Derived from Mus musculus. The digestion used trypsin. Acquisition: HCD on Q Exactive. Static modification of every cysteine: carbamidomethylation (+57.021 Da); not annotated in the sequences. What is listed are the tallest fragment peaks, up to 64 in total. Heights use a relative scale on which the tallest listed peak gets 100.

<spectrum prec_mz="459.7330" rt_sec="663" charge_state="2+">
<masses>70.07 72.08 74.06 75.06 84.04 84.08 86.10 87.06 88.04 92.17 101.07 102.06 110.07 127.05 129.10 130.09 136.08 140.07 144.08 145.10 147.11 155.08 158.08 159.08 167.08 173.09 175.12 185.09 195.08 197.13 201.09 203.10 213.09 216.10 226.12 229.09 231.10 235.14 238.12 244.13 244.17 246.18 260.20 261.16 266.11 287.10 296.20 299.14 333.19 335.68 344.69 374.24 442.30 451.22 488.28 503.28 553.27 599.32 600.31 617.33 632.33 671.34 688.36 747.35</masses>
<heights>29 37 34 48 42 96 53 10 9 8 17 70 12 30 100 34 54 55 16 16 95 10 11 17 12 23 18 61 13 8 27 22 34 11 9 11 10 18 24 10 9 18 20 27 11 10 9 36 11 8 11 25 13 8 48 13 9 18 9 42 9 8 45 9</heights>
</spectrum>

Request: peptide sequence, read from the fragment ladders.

The precursor sits at m/z 459.7330 with charge 2+, so the neutral mass is 917.451 Da.

From the C-terminus, the y series, with water plus one proton (19.018) as its origin:
y1 147.11: +128.09 = K
y2 260.20: +113.09 = L/I
y3 374.24: +114.04 = N
y4 488.28: +114.04 = N
y5 617.33: +129.05 = E
y6 688.36: +71.03 = A
Step from the final y ion to the whole peptide (MH+): 230.10 = perhaps E + T, or M + V (order unknown)

Reading, N- to C-terminus: [230.10]AENNLK (unresolved stretches are given as masses). L = Leu or Ile.

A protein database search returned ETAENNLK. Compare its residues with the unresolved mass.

Gap 230.10 -> ET (230.090)
Calculated mass 917.445 Da; observed 917.451 Da.

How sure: near certain, 99%
Annotated peaks: y1 = 147.11; y2 = 260.20; y3 = 374.24; y4 = 488.28; y5 = 617.33; y6 = 688.36; y6++ = 344.69; b2 = 231.10; y1-H2O = 129.10; y1-NH3 = 130.09; y5-H2O = 599.32; y6-NH3 = 671.34; y6-H2O++ = 335.68; b2-H2O = 213.09; a1 = 102.06; a2 = 203.10; imm T = 74.06; imm E-H2O = 84.04; imm K-NH3 = 84.08; imm L/I = 86.10; imm N = 87.06